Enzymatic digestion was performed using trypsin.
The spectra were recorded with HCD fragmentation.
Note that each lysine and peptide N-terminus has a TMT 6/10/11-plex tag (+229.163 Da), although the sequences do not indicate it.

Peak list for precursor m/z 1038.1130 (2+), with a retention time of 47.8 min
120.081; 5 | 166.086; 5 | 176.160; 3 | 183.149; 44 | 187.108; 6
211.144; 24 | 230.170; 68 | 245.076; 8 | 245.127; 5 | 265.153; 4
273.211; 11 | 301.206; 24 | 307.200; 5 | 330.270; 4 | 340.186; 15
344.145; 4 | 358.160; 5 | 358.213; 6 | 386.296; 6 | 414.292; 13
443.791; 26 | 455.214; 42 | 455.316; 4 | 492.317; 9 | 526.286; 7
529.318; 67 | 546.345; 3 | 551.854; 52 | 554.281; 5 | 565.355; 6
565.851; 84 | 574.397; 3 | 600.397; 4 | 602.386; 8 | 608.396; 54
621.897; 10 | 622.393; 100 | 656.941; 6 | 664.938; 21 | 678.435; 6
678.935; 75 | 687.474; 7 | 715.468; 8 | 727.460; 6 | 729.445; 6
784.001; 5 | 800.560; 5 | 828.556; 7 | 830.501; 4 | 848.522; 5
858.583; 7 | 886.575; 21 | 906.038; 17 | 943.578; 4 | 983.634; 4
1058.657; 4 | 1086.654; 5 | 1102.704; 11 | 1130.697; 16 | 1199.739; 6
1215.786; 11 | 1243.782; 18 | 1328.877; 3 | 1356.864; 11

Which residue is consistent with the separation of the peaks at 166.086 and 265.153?
Observed 99.067, residue mass 99.068, matched to valine (V).

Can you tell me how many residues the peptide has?
The peptide has 14 residues.

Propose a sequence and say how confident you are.
- AIDKPFLLPIEDVF, strong

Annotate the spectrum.
166.09 is y1, 265.15 is y2, 301.21 is b1, 414.29 is b2, 529.32 is b3, 886.58 is b4, 983.63 is b5, 1130.70 is b6, 1243.78 is b7, 622.39 is b7++, 1356.86 is b8, 678.94 is b8++, 727.46 is b9++, 784.00 is b10++, 848.52 is b11++, 906.04 is b12++, 273.21 is a1, 386.30 is a2, 858.58 is a4, 1102.70 is a6, 1215.79 is a7, 1328.88 is a8, 340.19 is int PIE, 344.15 is int EDV, 358.16 is int IED, 358.21 is int PFL, 455.21 is int PIED, 554.28 is int PIEDV, 602.39 is int KPF, 715.47 is int KPFL, 120.08 is imm F, 230.17 is intact tag

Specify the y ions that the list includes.
y1 and y2.

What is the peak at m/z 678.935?
m/z 678.935 corresponds to b8++, i.e. the first 8 residues (AIDKPFLL), charge 2+.

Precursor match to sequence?
The calculated m/z is 1038.1133, so the error is -0.3 ppm.